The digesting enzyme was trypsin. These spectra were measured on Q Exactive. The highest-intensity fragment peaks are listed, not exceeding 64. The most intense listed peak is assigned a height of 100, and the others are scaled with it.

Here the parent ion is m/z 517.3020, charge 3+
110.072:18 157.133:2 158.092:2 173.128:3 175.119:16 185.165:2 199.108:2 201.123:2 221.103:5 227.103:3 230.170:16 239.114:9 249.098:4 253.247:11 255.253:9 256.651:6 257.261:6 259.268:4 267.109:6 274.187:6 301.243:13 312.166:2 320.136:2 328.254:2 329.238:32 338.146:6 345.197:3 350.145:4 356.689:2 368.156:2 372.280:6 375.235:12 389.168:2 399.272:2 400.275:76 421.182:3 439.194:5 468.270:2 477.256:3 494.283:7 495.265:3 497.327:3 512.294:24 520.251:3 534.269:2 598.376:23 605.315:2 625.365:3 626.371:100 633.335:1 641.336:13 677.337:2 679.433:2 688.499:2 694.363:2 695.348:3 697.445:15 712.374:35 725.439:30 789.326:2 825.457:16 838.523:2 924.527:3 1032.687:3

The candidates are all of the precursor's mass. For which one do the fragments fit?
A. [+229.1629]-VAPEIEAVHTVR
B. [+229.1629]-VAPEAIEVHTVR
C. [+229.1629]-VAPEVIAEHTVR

Chosen: C ([+229.1629]-VAPEVIAEHTVR).

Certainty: firm
Assigned peaks: 110.072 is imm(H), 158.092 is y1-NH3, 173.128 is internal TV-CO, 175.119 is y1, 199.108 is internal PE-CO, 201.123 is internal TV, 221.103 is internal HT-H2O, 227.103 is internal PE, 230.170 is tag ion, 239.114 is internal HT, 249.098 is internal EH-H2O, 256.651 is y4^2, 267.109 is internal EH, 274.187 is y2, 301.243 is a1, 312.166 is y5-H2O^2, 320.136 is internal AEH-H2O, 329.238 is b1, 338.146 is internal AEH, 350.145 is internal EHT-H2O, 356.689 is y6^2, 368.156 is internal EHT, 372.280 is a2, 375.235 is y3, 400.275 is b2, 439.194 is internal AEHT, 494.283 is y4-H2O, 495.265 is y4-NH3, 497.327 is b3, 512.294 is y4, 598.376 is a4, 626.371 is b4, 641.336 is y5, 694.363 is y6-H2O, 695.348 is y6-NH3, 697.445 is a5, 712.374 is y6, 725.439 is b5, 825.457 is y7, 838.523 is b6, 924.527 is y8